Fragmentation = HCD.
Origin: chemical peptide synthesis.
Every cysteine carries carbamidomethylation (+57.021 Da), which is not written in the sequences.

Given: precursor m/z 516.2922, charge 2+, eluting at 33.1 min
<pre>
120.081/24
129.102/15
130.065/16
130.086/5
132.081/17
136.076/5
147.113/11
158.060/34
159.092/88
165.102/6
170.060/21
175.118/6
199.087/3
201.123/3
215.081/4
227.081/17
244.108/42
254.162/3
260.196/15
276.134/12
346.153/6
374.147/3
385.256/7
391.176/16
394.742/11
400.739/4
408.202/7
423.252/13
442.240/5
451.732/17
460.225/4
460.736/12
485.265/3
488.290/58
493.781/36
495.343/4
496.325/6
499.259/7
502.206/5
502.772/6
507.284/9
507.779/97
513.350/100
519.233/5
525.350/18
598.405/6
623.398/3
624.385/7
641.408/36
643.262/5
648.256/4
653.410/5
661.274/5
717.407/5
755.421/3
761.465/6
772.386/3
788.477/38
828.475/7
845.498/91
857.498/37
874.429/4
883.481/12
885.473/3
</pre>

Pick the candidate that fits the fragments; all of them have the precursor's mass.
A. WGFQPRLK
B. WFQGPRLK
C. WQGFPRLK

It is A, WGFQPRLK.

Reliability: 0.99
Ion assignments:
120.081: immonium F
129.102: y1-H2O
130.086: y1-NH3
147.113: y1
159.092: immonium W
244.108: b2
254.162: int(PR)
260.196: y2
276.134: int(FQ)
391.176: b3
394.742: y6^2
423.252: y7^2
495.343: y4-H2O
496.325: y4-NH3
502.206: b4-NH3
507.284: prec-H2O^2
507.779: prec-NH3^2
513.350: y4
519.233: b4
624.385: y5-NH3
641.408: y5
772.386: b6
788.477: y6
828.475: y7-NH3
845.498: y7
885.473: b7